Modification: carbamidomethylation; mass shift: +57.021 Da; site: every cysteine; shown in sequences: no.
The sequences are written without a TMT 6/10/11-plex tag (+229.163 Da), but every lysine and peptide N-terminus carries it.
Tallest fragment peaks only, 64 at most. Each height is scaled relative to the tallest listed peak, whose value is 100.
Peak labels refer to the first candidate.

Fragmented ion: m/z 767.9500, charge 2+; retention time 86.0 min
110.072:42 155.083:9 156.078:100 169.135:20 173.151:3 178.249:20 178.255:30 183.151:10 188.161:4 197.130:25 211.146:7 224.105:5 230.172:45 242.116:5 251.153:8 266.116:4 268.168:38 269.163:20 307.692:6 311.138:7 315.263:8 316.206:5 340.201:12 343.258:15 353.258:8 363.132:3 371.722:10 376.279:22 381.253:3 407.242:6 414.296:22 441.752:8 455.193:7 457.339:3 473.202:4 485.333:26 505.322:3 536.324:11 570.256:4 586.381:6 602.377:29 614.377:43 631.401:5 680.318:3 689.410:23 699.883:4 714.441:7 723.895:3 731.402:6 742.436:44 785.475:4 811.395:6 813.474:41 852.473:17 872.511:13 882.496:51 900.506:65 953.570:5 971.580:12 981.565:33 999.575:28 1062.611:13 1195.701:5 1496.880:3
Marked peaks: y1 +H at 156.078, y2 +L at 269.163, y3 +A at 340.201, y5 +PV at 536.324, b1 +L at 343.258, b2 +A at 414.296, b3 +A at 485.333, b4 +E at 614.377, b5 +Q at 742.436, b6 +A at 813.474, b7 +S at 900.506, b8 +V at 999.575, b10 +PV at 1195.701, y2-H2O at 251.153, b7-H2O at 882.496, b8-H2O at 981.565, a1 at 315.263, a3 at 457.339, a4 at 586.381, a5 at 714.441, a6 at 785.475, a7 at 872.511, a8 at 971.580, int. VP-CO at 169.135, int. VP at 197.130, int. PVA at 268.168, int. PVAL at 381.253, immonium H at 110.072, cleaved tag at 230.172
Hits:
1. LAAEQASVPVALH	0.99
Mods: only the fixed ones
Precursor error: +8.9 ppm
Cleavages seen: 11 of 12
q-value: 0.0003
Organism: Desulfitobacterium hafniense
Peptide ends: one end was not made by the enzyme

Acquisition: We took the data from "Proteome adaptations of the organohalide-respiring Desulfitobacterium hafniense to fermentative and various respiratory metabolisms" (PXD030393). The biological material was derived from Desulfitobacterium hafniense DCB-2. Sample conditions: strain: DCB-2; material: cells; extract: OFF-Gel peptide fraction; fraction: 05. Proteins were cut into peptides with trypsin. MS2 spectra: HCD, acquired on Orbitrap Fusion Lumos.